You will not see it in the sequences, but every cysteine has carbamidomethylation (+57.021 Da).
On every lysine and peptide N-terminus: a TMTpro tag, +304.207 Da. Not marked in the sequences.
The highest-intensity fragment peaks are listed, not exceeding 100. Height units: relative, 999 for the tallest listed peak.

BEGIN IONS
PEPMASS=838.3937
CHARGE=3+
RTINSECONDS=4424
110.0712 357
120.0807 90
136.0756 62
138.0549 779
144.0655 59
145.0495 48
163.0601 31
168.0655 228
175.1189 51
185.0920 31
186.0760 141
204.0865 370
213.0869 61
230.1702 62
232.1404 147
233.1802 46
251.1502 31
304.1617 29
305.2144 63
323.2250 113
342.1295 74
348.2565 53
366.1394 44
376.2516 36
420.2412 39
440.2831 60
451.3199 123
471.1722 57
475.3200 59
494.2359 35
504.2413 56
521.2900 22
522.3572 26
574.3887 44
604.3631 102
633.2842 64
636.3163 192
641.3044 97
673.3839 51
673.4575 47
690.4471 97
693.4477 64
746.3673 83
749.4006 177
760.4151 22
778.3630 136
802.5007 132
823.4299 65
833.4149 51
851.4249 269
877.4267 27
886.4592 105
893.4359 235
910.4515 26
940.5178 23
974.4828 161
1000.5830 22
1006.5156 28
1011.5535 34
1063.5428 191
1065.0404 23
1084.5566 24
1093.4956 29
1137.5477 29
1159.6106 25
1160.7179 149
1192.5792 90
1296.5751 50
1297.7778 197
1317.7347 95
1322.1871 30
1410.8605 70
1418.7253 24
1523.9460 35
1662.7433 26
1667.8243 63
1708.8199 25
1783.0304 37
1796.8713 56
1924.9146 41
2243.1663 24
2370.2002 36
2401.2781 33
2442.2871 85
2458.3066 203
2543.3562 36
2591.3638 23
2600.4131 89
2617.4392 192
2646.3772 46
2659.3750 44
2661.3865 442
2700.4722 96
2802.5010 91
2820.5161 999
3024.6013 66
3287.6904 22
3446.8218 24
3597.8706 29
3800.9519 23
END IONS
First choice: AVESCPDEEEGIFLEAEER (prob. 99%)
Mods: only the fixed ones; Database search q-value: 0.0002; Residues whose order the peaks leave open: S4-C5, P6-E9, A16-E17
Annotation: 120.08 [F immonium], 175.12 [y1], 304.16 [y2], 305.21 [intact tag], 348.26 [a1], 376.25 [b1], 475.32 [b2], 504.24 [y4], 604.36 [b3], 633.28 [y5], 673.38 [b4-H2O], 746.37 [y6], 823.43 [a5], 833.41 [b5-H2O], 851.42 [b5], 893.44 [y7], 1006.52 [y8], 1063.54 [y9], 1192.58 [y10], 1662.74 [y14]

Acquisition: Source organism: Rattus norvegicus. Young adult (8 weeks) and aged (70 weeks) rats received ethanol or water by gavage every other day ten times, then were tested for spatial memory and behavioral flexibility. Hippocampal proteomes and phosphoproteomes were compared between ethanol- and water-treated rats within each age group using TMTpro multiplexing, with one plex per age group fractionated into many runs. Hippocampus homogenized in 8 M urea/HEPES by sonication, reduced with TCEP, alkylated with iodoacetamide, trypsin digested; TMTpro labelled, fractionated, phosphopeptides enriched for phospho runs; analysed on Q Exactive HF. The sample: material: hippocampus; time: aged (70 weeks old at start); tmt mix: ethanol gavage and water gavage rats; fraction: 21. The proteins had been digested by trypsin. Instrument: Q Exactive HF.